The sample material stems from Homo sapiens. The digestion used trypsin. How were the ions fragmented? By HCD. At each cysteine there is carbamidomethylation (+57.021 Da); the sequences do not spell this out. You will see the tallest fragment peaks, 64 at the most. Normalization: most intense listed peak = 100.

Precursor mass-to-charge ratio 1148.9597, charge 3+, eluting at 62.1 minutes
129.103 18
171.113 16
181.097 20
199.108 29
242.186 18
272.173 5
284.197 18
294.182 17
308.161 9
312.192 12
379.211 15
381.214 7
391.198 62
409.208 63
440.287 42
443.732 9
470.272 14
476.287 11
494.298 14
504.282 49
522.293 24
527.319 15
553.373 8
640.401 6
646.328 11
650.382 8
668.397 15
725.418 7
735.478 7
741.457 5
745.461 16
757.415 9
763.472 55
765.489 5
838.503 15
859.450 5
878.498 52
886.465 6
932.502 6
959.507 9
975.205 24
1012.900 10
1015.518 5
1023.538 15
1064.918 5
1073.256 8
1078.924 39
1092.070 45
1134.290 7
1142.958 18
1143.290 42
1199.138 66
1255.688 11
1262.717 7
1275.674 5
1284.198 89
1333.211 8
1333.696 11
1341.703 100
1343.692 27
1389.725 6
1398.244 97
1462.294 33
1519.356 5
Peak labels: 171.113 (internal GI); 181.097 (internal PT-H2O); 199.108 (internal PT); 242.186 (internal LK); 272.173 (y2); 294.182 (internal PTL-H2O); 308.161 (b3); 312.192 (internal PTL); 379.211 (y6++); 381.214 (a4); 391.198 (b4-H2O); 409.208 (b4); 440.287 (internal PTLK); 443.732 (y7++); 470.272 (y4); 494.298 (a5); 504.282 (b5-H2O); 522.293 (b5); 553.373 (internal PTLKI); 646.328 (y10++); 650.382 (b6); 668.397 (internal PTLKID); 735.478 (a7); 745.461 (b7-H2O); 757.415 (y6); 763.472 (b7); 859.450 (y14++); 878.498 (b8); 886.465 (y7); 959.507 (y16++); 1023.538 (y17++); 1078.924 (y28+++); 1092.070 (y18++); 1142.958 (prec-H2O+++); 1143.290 (prec-NH3+++); 1199.138 (y20++); 1255.688 (y21++); 1275.674 (y22-NH3++); 1284.198 (y22++); 1341.703 (y23++); 1389.725 (y24-NH3++); 1398.244 (y24++); 1462.294 (y25++)
Ranking:
  [Gln->pyro-Glu]-QVPTLKIDGITIHQSLAIIEYLEEMRPTPR - 99%
Mods: cyclisation to pyroglutamate on the N-terminus
Chemical formula: C155H254N40O46S
Calculated monoisotopic mass: 3443.8487 Da
Explained intensity: 84%
Bond coverage: 18 of 29
Source protein: Maleylacetoacetate isomerase (GSTZ1, O43708)
Position in protein: 58-87
Protein's organism: Homo sapiens
Measured neutral mass: 3443.857 Da
Stretches of unproven order: Q1-V2, T11-I12, S15-L16, A17-E20, Y21-E23, M25-R26, P27-T28, P29-R30